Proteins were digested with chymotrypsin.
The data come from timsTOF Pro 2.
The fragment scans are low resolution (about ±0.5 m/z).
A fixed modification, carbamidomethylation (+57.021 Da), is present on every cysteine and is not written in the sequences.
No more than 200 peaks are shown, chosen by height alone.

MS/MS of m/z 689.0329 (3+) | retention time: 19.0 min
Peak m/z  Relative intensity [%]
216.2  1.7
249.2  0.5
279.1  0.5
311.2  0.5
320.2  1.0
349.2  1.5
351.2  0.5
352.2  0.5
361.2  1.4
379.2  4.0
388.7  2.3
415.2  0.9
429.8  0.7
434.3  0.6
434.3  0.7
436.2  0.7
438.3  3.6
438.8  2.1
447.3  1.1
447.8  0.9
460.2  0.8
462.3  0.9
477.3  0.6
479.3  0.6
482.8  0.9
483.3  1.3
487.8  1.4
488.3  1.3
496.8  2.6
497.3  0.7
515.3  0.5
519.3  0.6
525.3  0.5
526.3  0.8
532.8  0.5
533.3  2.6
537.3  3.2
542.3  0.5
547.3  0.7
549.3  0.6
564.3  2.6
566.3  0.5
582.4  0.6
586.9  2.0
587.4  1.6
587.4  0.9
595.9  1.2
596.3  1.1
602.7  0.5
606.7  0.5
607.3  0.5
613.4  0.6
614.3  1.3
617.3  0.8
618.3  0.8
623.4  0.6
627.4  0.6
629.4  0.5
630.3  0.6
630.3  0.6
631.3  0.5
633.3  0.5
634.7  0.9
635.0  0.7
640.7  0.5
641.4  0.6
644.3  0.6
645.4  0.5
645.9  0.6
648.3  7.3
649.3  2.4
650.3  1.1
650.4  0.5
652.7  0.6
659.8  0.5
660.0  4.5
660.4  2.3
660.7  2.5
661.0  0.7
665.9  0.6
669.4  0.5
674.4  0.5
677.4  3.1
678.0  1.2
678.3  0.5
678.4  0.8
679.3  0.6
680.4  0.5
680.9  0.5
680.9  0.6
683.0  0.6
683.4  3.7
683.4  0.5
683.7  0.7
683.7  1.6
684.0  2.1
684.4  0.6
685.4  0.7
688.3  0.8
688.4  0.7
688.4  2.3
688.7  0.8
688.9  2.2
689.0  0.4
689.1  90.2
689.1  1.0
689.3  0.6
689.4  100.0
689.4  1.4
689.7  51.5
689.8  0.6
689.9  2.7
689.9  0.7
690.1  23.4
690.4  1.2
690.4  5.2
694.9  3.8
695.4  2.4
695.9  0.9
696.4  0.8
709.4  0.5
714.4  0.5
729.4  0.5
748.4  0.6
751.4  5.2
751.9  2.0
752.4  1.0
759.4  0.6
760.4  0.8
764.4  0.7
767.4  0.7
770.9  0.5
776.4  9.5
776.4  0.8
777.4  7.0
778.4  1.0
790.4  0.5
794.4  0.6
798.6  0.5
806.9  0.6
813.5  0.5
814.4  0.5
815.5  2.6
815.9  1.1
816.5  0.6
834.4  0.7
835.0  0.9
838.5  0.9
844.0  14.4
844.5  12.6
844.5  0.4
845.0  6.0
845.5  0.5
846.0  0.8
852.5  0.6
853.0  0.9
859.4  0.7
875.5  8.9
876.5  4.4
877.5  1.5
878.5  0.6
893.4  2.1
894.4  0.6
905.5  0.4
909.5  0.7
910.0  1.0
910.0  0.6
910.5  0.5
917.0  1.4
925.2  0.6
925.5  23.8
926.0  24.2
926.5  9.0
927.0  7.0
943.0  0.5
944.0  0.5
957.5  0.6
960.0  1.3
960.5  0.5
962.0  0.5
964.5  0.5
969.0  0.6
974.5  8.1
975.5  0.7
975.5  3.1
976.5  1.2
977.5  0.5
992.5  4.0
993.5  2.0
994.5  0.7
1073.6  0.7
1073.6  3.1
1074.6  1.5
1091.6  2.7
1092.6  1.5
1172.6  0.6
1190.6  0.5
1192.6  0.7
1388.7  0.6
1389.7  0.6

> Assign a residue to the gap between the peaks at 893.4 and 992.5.
The observed gap, 99.1, agrees with the residue mass of valine (V), 99.1.

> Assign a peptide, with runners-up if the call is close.
SKYGQISEVVVVKDRETQ
Estimated probability: 99%

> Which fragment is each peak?
b2: 216.2
b3-18: 361.2
b3: 379.2
y6^2: 388.7
b4: 436.2
b9^2: 496.8
y4-18: 515.3
y4: 533.3
b5: 564.3
y5-18: 630.3
y5: 648.3
y5+i: 649.3
y17^3: 660.0
b6: 677.4
precursor-18^3: 683.4
y12^2: 694.9
y13^2: 751.4
b7: 764.4
y6: 776.4
y14^2: 815.5
y15^2: 844.0
y7: 875.5
b8: 893.4
b8+i: 894.4
y16^2: 926.0
y8: 974.5
y8+i: 975.5
b9: 992.5
b9+i: 993.5
y9: 1073.6
y9+i: 1074.6
b10: 1091.6
b10+i: 1092.6
b11: 1190.6
y12: 1388.7
y12+i: 1389.7

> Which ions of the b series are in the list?
b2, b3, b4, b5, b6, b7, b8, b9, b10 and b11.